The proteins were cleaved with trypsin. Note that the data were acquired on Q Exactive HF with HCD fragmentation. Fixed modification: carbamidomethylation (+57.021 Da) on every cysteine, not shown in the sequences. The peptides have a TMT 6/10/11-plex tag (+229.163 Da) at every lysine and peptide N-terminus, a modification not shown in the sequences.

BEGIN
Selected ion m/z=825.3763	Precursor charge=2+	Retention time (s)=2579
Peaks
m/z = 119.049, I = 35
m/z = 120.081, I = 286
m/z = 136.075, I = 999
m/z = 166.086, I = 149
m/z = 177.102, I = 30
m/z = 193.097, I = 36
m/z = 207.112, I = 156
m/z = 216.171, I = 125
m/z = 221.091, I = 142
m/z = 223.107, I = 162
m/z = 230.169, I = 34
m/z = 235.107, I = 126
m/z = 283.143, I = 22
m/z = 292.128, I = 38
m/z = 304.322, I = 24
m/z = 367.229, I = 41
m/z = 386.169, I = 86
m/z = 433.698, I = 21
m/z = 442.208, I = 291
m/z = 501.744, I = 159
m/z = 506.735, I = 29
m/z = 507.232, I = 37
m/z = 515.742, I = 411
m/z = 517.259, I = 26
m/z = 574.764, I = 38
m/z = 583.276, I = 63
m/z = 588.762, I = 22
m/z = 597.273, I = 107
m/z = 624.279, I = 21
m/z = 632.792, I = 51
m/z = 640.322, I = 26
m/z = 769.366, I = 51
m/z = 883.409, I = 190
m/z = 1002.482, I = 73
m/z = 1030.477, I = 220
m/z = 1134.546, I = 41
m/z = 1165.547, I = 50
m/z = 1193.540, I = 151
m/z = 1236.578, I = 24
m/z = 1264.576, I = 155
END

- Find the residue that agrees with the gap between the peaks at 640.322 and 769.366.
  The peaks are 129.044 apart, matching glutamate (E) with residue mass 129.043.

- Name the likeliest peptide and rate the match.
  HSGEENFYAYGF
Confidence in the match: confident
Alternatives: none found

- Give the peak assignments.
  120.081 is immonium F | 136.075 is immonium Y | 166.086 is y1 | 193.097 is int YG-28 | 207.112 is int YA-28 | 221.091 is int YG | 223.107 is y2 | 230.169 is intact tag | 235.107 is int YA | 292.128 is int AYG | 367.229 is b1 | 386.169 is y3 | 433.698 is b6-17^2 | 442.208 is b6^2 | 506.735 is b7-18^2 | 507.232 is b7-17^2 | 515.742 is b7^2 | 588.762 is b8-17^2 | 597.273 is b8^2 | 624.279 is b9-17^2 | 632.792 is b9^2 | 640.322 is b4 | 769.366 is b5 | 883.409 is b6 | 1002.482 is a7 | 1030.477 is b7 | 1165.547 is a8 | 1193.540 is b8 | 1236.578 is a9 | 1264.576 is b9

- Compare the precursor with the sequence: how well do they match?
  Calculation gives m/z 825.3753, hence an error of +1.2 ppm.

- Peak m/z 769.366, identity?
  m/z 769.366 represents b5, namely the first 5 residues (HSGEE), charge 1+.

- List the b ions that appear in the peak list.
  b1, b4, b5, b6, b7, b8 and b9.